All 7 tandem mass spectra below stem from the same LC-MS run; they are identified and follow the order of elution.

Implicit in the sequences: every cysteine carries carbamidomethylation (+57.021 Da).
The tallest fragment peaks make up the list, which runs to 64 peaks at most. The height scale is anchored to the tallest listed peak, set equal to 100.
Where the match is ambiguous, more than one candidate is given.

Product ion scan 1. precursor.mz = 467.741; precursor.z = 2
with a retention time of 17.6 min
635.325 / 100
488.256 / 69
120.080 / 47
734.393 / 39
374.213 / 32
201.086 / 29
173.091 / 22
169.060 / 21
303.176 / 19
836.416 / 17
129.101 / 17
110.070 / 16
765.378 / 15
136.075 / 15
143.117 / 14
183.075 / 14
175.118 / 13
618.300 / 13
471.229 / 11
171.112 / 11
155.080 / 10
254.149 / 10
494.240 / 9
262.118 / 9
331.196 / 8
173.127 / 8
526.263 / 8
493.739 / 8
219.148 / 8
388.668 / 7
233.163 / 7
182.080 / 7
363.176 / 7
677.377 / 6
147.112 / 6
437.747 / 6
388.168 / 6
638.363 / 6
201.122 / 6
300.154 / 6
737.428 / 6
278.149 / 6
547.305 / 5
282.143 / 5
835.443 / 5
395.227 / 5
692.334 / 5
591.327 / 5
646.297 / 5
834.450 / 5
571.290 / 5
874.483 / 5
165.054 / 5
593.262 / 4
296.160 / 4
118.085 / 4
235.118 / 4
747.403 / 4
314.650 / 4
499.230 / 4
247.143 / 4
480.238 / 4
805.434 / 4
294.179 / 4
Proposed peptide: EAVFNAGAR [0.99]
Share of listed intensity explained: 59%
Order not fixed by the main ion series: G7-A8
Identified fragments: 120.080 imm(F) | 143.117 internal AV-CO | 171.112 internal AV | 173.091 a2 | 175.118 y1 | 183.075 b2-H2O | 201.086 b2 | 219.148 internal VF-CO | 247.143 internal VF | 262.118 internal FN | 282.143 b3-H2O | 300.154 b3 | 303.176 y3 | 374.213 y4 | 471.229 y5-NH3 | 488.256 y5 | 618.300 y6-NH3 | 635.325 y6 | 734.393 y7 | 805.434 y8

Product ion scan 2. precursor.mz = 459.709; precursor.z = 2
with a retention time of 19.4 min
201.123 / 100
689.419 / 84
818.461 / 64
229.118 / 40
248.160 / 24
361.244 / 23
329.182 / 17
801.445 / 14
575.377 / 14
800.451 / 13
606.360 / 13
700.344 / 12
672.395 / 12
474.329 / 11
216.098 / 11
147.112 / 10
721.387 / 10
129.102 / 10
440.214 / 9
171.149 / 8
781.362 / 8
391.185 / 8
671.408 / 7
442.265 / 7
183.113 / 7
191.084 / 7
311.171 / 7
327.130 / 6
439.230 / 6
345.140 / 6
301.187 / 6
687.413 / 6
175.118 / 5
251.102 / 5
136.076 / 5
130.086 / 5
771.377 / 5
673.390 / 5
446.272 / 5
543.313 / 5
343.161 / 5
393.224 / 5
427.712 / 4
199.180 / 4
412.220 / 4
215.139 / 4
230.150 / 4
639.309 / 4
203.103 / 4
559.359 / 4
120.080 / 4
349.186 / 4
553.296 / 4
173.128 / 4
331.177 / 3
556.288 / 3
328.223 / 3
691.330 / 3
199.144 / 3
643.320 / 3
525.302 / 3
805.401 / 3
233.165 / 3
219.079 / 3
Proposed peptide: M[Oxidation]AGSYAFR [0.90]
Share of listed intensity explained: 8%
Order not fixed by the main ion series: A6-F7
Identified fragments: 120.080 imm(F) | 136.076 imm(Y) | 175.118 y1 | 191.084 a2 | 219.079 b2 | 393.224 y3 | 427.712 precursor-CH4SO 2+ | 556.288 y4 | 643.320 y5 | 700.344 y6 | 771.377 y7

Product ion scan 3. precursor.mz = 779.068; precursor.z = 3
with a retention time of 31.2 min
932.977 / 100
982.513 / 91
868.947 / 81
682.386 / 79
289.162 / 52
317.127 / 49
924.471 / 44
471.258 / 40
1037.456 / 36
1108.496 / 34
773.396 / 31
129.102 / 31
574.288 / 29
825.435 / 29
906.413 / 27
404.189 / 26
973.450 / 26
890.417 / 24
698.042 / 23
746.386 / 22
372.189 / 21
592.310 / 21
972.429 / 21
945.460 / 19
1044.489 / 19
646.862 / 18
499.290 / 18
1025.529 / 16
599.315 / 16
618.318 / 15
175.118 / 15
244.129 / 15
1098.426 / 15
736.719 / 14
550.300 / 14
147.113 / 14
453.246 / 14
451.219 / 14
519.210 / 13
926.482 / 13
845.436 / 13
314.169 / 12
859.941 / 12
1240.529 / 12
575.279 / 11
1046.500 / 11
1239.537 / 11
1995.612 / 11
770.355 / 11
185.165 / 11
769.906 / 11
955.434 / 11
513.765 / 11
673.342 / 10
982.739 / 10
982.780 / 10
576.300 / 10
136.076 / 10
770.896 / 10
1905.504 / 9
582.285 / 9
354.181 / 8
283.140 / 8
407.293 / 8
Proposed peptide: AGDKVQSGNDAPIRPGNCLPLR [0.90]
Share of listed intensity explained: 47%
Order not fixed by the main ion series: A1-D3, G8-D10, P12-R14, P15-L21
Identified fragments: 175.118 y1 | 244.129 internal DK | 354.181 b4-H2O | 372.189 b4 | 453.246 b5-H2O | 471.258 b5 | 582.285 b6-NH3 | 599.315 b6 | 646.862 y11 2+ | 682.386 y12 2+ | 698.042 y19 3+ | 773.396 precursor-NH3 3+ | 825.435 y15 2+ | 859.941 y16-H2O 2+ | 868.947 y16 2+ | 924.471 y17-NH3 2+ | 926.482 y8 | 932.977 y17 2+ | 972.429 b10 | 982.513 y18 2+

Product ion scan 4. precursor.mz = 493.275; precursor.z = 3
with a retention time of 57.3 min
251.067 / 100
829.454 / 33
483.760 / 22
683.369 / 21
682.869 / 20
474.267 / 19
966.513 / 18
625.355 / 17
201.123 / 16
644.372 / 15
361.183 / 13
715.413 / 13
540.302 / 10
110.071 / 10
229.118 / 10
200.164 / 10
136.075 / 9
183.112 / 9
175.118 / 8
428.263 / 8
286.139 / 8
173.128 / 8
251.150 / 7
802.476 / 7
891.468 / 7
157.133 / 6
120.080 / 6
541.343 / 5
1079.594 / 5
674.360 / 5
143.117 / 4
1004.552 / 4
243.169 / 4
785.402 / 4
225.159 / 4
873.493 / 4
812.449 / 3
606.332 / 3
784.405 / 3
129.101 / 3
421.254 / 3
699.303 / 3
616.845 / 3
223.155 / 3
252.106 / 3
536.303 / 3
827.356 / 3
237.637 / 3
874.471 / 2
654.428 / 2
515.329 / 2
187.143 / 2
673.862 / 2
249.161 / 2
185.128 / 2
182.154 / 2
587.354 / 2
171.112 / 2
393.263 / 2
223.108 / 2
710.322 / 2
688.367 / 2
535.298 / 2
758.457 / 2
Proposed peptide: LDGILHNAGILGER [0.99]
Share of listed intensity explained: 56%
Order not fixed by the main ion series: G12-E13
Identified fragments: 110.071 imm(H) | 143.117 internal GI-CO | 171.112 internal GI | 175.118 y1 | 201.123 a2 | 223.155 internal LH-CO | 229.118 b2 | 237.637 y4 2+ | 251.150 internal LH | 286.139 b3 | 361.183 y3 | 421.254 internal GILH | 474.267 y4 | 483.760 y9 2+ | 540.302 y10 2+ | 587.354 y5 | 616.845 y12-NH3 2+ | 625.355 y12 2+ | 644.372 y6 | 673.862 y13-H2O 2+ | 674.360 y13-NH3 2+ | 682.869 y13 2+ | 683.369 y13 2+ iso1 | 715.413 y7 | 829.454 y8 | 891.468 b9 | 966.513 y9 | 1004.552 b10 | 1079.594 y10

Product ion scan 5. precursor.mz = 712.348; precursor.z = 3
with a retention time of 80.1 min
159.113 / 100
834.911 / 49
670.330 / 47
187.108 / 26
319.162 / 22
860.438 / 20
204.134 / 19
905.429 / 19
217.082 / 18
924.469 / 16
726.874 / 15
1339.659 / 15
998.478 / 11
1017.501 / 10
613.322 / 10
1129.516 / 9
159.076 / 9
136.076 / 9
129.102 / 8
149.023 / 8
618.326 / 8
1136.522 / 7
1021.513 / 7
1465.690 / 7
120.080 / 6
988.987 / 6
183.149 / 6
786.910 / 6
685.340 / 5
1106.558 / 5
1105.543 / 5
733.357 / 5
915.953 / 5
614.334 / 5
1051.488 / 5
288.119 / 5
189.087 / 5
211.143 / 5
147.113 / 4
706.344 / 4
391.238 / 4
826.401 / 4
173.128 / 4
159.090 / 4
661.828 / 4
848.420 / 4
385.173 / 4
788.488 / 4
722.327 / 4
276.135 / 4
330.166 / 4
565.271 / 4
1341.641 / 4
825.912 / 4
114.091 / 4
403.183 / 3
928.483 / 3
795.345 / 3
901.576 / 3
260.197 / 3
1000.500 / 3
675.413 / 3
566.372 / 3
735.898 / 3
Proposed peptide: TGEQFDRPVTVGYMYMLK [0.99]
Share of listed intensity explained: 23%
Order not fixed by the main ion series: D6-V9, T10-V11, M14-Y15
Identified fragments: 120.080 imm(F) | 129.102 y1-H2O | 136.076 imm(Y) | 147.113 y1 | 159.076 b2 | 260.197 y2 | 288.119 b3 | 391.238 y3 | 685.340 y5 | 706.344 precursor-H2O 3+ | 786.910 y13 2+ | 848.420 y6 | 860.438 y14 2+ | 905.429 y7 | 915.953 y15-NH3 2+ | 924.469 y15 2+ | 988.987 y16 2+ | 1017.501 y17 2+ | 1105.543 y9

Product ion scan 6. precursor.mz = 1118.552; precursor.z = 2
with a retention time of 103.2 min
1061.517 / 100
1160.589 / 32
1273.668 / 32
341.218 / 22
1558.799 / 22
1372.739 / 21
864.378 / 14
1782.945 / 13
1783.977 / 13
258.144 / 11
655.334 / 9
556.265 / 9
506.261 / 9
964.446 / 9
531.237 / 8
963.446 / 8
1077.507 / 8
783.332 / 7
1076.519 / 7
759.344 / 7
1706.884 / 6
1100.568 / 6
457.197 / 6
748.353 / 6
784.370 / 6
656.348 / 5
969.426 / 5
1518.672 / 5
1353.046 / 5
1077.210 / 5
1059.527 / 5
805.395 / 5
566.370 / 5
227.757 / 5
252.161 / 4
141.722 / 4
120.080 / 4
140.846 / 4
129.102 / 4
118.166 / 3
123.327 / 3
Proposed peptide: SAVADSFGEVLVPTEEVVEMK [0.90]
Share of listed intensity explained: 63%
Order not fixed by the main ion series: S1-V3, A4-S6, G8-E9, T14-V17, V18-K21
Identified fragments: 120.080 imm(F) | 129.102 y1-H2O | 258.144 b3 | 506.261 y4 | 531.237 b6 | 556.265 internal PTEEV | 864.378 b9 | 963.446 b10 | 964.446 y8 | 1061.517 y9 | 1076.519 b11 | 1160.589 y10 | 1273.668 y11 | 1372.739 y12 | 1558.799 y14

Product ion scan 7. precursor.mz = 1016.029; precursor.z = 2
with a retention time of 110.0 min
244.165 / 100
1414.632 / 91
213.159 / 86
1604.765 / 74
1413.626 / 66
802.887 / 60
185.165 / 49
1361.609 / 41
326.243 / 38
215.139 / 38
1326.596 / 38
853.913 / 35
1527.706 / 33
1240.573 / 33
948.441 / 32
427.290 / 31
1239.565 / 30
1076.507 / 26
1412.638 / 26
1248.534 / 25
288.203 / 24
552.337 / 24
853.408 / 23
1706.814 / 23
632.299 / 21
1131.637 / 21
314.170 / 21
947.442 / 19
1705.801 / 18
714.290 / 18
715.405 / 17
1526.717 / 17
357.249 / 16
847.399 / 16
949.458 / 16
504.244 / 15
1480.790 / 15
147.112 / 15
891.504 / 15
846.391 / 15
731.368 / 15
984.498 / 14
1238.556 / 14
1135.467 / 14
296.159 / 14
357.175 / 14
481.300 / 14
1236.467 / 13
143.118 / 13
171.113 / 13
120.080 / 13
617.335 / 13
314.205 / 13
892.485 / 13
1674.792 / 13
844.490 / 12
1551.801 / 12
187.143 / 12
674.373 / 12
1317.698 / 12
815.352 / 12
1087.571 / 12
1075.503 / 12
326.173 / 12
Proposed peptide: LVITPDDGSEIYEELIPK [0.90]
Share of listed intensity explained: 36%
Order not fixed by the main ion series: L1-V2, P5-L15
Identified fragments: 147.112 y1 | 185.165 a2 | 213.159 b2 | 244.165 y2 | 314.205 internal VIT | 326.243 b3 | 357.249 y3 | 427.290 b4 | 802.887 y14 2+ | 853.408 y15 2+ | 853.913 y15 2+ iso1 | 1604.765 y14 | 1674.792 b15 | 1705.801 y15 | 1706.814 y15 iso1

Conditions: For digestion, trypsin was used. The mass spectrometer used was LTQ Orbitrap, with HCD as the fragmentation method.